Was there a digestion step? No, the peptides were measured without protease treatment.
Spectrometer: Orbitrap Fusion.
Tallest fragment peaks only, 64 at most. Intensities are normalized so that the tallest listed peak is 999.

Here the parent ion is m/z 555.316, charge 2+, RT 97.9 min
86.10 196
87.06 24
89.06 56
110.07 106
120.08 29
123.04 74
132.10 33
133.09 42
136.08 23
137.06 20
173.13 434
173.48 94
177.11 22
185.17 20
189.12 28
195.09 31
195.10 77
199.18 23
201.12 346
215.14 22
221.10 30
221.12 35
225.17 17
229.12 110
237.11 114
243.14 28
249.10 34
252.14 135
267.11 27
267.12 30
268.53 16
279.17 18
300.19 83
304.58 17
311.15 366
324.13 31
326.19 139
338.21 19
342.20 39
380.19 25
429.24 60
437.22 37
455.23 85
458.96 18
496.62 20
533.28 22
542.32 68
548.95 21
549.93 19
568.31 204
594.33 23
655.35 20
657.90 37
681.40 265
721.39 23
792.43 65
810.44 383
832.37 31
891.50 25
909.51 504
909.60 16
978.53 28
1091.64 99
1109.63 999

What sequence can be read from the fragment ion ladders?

The precursor ion (m/z 555.316, charge 2+) has a neutral mass of 1108.617 Da.

With water plus a proton (19.018) as the starting point, the y ladder from the C-terminus reads:
y1 132.10: +113.08 = L/I
y2 189.12: +57.02 = G
y3 326.19: +137.07 = H
y4 455.23: +129.04 = E
y5 568.31: +113.08 = L/I
y6 681.40: +113.09 = L/I
y7 810.44: +129.04 = E
y8 909.51: +99.07 = V
MH+ - last y ion: 200.11 = a mass that would fit L/I + S, or T + V

b ions read from the N-terminal end; the starting point is a proton (1.007):
b2 201.12: +200.11 = a mass that would fit L/I + S, or T + V
b3 300.19: +99.07 = V
b4 429.24: +129.05 = E
b5 542.32: +113.08 = L/I
b ion 978.53: +436.21 = unidentified residues
Subtracting water and the last b ion from MH+: 113.08 = L/I

These steps get as far as (200.11 Da)VELLEHGL, leaving the gaps open. Leu and Ile weigh the same, so both are written L.

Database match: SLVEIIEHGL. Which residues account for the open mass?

200.11: SL, 200.116 by calculation
Calculated mass 1108.613 Da; observed 1108.617 Da.

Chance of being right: 0.99
Peak labels: imm. L/I (86.10), imm. H (110.07), y1 (132.10), a2 (173.13), y2 (189.12), internal HG (195.09), b2 (201.12), internal EI-CO (215.14), internal VE (229.12), internal EI (243.14), internal EH-H2O (249.10), internal EH (267.11), b3 (300.19), internal EHG (324.13), y3 (326.19), internal LVE (342.20), internal IEH (380.19), b4 (429.24), y4-H2O (437.22), y4 (455.23), b5 (542.32), y5 (568.31), y6 (681.40), y7-H2O (792.43), y7 (810.44), y8-H2O (891.50), y8 (909.51), b9 (978.53), precursor (1109.63)